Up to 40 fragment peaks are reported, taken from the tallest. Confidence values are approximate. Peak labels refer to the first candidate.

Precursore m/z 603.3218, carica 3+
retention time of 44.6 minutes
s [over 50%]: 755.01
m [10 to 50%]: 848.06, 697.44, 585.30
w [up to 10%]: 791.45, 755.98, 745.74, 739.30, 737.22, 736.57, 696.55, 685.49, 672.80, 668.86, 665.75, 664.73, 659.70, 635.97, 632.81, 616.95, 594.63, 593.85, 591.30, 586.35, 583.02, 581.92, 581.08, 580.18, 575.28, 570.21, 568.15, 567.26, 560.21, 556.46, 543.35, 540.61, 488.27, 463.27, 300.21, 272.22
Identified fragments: 697.44 is y12²⁺, 755.01 is y13²⁺, 848.06 is y14²⁺, 300.21 is b2, 685.49 is b12²⁺, 272.22 is a2
Best match: IWDEALAIVKETYEK, probability 99%
Modified residues: none
Molecular formula: C84H130N18O26
Theoretical neutral mass: 1806.9404 Da
Precursor mass error: +1.8 ppm
Backbone bonds with an ion: 4 of 14
From protein: Pyruvate dehydrogenase E1 component subunit alpha (pdhA, Q4AAL8)
Location: 321-335

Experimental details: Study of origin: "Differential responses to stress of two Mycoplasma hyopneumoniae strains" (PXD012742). The study covers Mesomycoplasma hyopneumoniae J and Mesomycoplasma hyopneumoniae 7448. The sample: strain: 7448; treatment: control (no stress). The enzyme used for digestion was trypsin. Which instrument and fragmentation? LTQ Orbitrap Elite and CID. Fragment m/z values are accurate only to about 0.5.